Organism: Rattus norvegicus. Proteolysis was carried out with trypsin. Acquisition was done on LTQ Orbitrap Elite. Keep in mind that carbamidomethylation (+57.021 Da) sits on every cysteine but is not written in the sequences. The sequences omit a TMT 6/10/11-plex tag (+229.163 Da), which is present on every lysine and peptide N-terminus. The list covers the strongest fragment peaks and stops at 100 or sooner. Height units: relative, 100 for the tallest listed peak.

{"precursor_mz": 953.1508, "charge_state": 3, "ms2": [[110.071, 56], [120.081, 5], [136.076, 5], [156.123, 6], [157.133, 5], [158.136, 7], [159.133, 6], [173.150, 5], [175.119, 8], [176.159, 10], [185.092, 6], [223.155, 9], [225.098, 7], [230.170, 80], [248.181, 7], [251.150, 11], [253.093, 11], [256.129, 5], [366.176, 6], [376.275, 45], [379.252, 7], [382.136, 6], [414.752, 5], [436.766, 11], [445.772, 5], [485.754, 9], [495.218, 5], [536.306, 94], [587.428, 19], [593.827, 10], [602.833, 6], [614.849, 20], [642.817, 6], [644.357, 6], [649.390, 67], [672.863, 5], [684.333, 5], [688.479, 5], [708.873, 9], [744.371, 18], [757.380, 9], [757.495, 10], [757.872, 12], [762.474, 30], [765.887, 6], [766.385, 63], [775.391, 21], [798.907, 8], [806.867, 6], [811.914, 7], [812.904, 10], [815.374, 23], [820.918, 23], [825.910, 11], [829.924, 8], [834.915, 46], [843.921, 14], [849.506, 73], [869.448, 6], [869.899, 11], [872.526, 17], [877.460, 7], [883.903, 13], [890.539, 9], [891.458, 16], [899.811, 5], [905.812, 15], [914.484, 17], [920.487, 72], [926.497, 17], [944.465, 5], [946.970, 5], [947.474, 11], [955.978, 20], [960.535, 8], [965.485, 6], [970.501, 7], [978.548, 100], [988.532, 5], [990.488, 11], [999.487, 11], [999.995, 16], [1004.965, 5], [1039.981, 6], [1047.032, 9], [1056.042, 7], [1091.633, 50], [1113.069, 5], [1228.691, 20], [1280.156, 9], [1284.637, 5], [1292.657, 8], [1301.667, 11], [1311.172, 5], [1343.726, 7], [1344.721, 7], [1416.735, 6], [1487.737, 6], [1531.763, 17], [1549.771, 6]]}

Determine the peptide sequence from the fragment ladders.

Precursor m/z 953.1508 at 3+ works out to 2856.431 Da neutral mass.

y series (read from the C-terminus; start 19.018, water plus a proton):
y1 376.275: +357.257 = K(+229.16)
y2 536.306: +160.031 = C(+57.02)
y3 649.390: +113.084 = L/I
y4 762.474: +113.084 = L/I
y5 849.506: +87.032 = S
y6 978.548: +129.042 = E
y7 1091.633: +113.085 = L/I
y8 1228.691: +137.058 = H
y9 1343.726: +115.035 = D
From the last y ion up to MH+: 1513.71 = a gap (residues unknown)

Series: b; read from: N-terminus; start: a proton (1.007):
b1 587.428: +586.421 = K(+229.16) with the terminal +229.16
b2 688.479: +101.051 = T
b ion 970.501: +282.022 = a gap (residues unknown)

Across the two ladders, b 970.501 to the complement of y 1343.726: 544.22 = a gap (residues unknown)

Reading, N- to C-terminus: KT<282.022><544.22>DHLESLLCK (unresolved stretches are given as masses). L = Leu or Ile.

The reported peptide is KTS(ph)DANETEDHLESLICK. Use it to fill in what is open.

Gap 282.022 -> S(ph)D (282.025)
Gap 544.22 -> ANETE (544.213)
Peptide mass: 2856.418 Da (calculated).

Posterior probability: 90%
Alternatives: KT(ph)SDANETEDHLESLICK: 5%
Peak assignments for the leading candidate:
110.071 → immonium H
223.155 → HL-CO internal
225.098 → DH-CO internal
230.170 → tag ion
251.150 → HL internal
253.093 → DH internal
366.176 → DHL internal
376.275 → y1+
379.252 → b3-H3PO4++
382.136 → EDH internal
436.766 → b4-H3PO4++
485.754 → b4++
495.218 → EDHL internal
536.306 → y2+
587.428 → b1+
593.827 → b7-H3PO4++
614.849 → y8++
642.817 → b7++
644.357 → b8-H3PO4++
649.390 → y3+
684.333 → b8-H2O++
688.479 → b2+
708.873 → b9-H3PO4++
757.495 → b3-H3PO4+
762.474 → y4+
766.385 → b10-H3PO4++
806.867 → b10-NH3++
815.374 → b10++
834.915 → b11-H3PO4++
849.506 → y5+
872.526 → b4-H3PO4+
883.903 → b11++
891.458 → b12-H3PO4++
920.487 → precursor-H3PO4+++
944.465 → y14++
947.474 → precursor-NH3+++
955.978 → b13-H3PO4++
960.535 → y6-H2O+
970.501 → b4+
978.548 → y6+
999.487 → b14-H3PO4++
999.995 → b14-H3PO4++ M+1
1004.965 → b13++
1056.042 → b15-H3PO4++
1091.633 → y7+
1228.691 → y8+
1343.726 → y9+
1344.721 → y9+ M+1
1416.735 → b9-H3PO4+
1531.763 → b10-H3PO4+